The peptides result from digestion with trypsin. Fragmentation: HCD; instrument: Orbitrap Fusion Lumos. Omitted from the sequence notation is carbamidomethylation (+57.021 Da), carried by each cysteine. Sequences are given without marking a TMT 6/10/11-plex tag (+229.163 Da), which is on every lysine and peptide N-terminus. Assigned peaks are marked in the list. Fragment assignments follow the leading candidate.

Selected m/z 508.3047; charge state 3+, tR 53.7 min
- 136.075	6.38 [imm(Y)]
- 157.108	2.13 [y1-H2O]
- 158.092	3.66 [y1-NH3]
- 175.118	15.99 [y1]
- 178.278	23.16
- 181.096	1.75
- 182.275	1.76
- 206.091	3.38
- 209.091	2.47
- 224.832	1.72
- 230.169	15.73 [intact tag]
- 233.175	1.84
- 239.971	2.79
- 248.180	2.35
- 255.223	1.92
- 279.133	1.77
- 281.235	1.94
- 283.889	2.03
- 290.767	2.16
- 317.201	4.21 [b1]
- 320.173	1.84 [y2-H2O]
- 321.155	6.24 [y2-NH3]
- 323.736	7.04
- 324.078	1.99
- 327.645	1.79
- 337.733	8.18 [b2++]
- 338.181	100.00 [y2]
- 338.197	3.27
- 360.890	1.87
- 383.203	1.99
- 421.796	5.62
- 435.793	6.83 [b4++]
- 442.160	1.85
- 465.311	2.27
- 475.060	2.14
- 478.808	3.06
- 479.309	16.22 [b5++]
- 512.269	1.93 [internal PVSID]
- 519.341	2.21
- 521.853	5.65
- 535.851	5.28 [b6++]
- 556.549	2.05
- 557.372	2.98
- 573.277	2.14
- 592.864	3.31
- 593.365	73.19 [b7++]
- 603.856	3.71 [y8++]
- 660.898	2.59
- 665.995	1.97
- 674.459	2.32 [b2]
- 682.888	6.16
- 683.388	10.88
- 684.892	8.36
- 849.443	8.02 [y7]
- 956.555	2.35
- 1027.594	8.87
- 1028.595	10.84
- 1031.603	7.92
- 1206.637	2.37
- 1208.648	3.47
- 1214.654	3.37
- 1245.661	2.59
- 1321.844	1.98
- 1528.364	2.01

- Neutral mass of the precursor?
  In daltons, 1521.892, from (m/z − 1.00728) × 3.

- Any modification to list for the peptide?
  No, none.

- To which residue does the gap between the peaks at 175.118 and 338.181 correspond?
  They sit 163.063 apart, and that matches tyrosine (Y) (residue mass 163.063).

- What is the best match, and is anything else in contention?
  SKPVSIDYR, probability 0.99

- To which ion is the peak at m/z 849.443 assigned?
  Peak at m/z 849.443, assigned y7: the last 7 residues (PVSIDYR), charge 1+.

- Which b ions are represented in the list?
  b1, b2, b4, b5, b6 and b7.

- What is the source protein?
  Fibronectin (FN1, Q28275, Canis lupus), residues 1572 to 1580 (shared; other genes: 2).

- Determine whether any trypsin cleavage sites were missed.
  None were missed.